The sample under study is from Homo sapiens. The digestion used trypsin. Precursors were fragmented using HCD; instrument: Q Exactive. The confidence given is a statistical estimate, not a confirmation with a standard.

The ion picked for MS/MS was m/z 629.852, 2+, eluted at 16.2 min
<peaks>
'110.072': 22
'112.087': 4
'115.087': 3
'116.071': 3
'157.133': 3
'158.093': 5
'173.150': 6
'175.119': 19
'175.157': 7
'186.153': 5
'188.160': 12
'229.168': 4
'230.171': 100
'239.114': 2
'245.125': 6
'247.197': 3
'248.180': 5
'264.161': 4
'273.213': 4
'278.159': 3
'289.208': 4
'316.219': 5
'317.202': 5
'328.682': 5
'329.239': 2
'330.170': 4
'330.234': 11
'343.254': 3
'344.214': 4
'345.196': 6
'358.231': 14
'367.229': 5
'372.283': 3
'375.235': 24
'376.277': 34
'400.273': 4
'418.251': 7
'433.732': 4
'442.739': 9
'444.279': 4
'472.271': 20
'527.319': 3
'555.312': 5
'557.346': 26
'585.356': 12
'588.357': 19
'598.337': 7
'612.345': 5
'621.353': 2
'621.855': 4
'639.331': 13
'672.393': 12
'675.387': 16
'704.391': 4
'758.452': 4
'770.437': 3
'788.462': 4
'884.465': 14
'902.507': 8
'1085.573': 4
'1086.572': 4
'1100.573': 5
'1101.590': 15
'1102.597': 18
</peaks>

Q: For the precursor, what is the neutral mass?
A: The neutral mass is 1257.689 Da, from (m/z − 1.00728) × 2.

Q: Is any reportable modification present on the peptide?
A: Yes, specifically a TMT 6/10/11-plex tag on the N-terminus.

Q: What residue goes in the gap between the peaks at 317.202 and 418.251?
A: Peak-to-peak difference 101.049; matches threonine (T), residue mass 101.048.

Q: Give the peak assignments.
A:
ion	m/z
y1 +R	175.119
y3 +LS	375.235
y6 +TLD	704.391
b1 +[TMT6plex]-S	317.202
b2 +T	418.251
b3 +H	555.312
b4(2+) +T	328.682
b6 +LD	884.465
b6(2+)	442.739
y1-NH3	158.093
y2-NH3	245.125
b6-H2O(2+)	433.732
a1	289.208
a3	527.319
immonium H	110.072
immonium R-NH3	112.087
cleaved tag	230.171

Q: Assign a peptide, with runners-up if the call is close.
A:
#1 [TMT6plex]-STHTLDLSR | secure

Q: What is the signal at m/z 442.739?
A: mz=442.739; ion=b6(2+); description=the first 6 residues (STHTLD), charge 2+